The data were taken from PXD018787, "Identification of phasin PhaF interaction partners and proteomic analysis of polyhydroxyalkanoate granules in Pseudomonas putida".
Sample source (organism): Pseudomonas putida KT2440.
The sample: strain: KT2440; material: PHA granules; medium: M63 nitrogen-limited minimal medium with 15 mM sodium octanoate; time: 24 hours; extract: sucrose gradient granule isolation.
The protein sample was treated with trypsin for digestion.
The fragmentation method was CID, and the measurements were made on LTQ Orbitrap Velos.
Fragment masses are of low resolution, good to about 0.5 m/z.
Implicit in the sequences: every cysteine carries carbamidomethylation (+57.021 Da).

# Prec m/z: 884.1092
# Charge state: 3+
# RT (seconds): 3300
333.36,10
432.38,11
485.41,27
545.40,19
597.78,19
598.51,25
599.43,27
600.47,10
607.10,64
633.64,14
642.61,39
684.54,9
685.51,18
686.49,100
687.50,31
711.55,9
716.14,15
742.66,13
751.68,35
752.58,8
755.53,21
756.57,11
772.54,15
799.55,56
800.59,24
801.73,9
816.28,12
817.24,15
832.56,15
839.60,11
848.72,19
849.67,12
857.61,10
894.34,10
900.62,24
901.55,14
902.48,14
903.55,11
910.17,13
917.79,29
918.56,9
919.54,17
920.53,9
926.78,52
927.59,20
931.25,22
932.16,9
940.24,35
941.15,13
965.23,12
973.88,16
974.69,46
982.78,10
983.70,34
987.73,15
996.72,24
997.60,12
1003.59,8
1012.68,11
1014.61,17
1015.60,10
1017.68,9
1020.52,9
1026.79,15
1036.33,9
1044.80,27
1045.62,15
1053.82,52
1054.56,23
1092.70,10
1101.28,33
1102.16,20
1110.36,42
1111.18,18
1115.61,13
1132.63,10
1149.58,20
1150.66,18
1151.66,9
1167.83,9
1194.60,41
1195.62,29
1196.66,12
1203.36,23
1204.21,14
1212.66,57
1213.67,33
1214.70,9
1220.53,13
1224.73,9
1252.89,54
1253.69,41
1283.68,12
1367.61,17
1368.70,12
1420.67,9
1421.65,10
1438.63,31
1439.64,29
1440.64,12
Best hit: GQFVINLM(+15.99)TEAM(+15.99)APTNTLSNPAAVK
Chance of being right: 99%
Formula: C114H188N30O38S2
Matched intensity: 56%
Cleavages seen: 20 of 24
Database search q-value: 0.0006
Observed mass: 2649.306 Da
Annotation: 432.38: b4, 485.41: y5, 545.40: b5, 599.43: y6, 600.47: y6 isotope, 607.10: y12++, 642.61: y13++, 684.54: b12++, 686.49: y7, 687.50: y7 isotope, 716.14: y14++, 751.68: y15++, 772.54: b7, 799.55: y8, 800.59: y8 isotope, 816.28: y16++, 900.62: y9, 902.48: b8-NH3, 919.54: b8, 920.53: b8 isotope, 926.78: b17++, 940.24: y18++, 996.72: y19++, 1003.59: b9-NH3, 1014.61: y10, 1015.60: y10 isotope, 1017.68: b19-H2O++, 1020.52: b9, 1026.79: b19++, 1053.82: y20++, 1110.36: y21++, 1115.61: y11, 1149.58: b10, 1150.66: b10 isotope, 1167.83: b22++, 1203.36: b23++, 1212.66: y12, 1213.67: y12 isotope, 1252.89: b24++, 1283.68: y13, 1367.61: b12, 1368.70: b12 isotope, 1438.63: b13, 1439.64: b13 isotope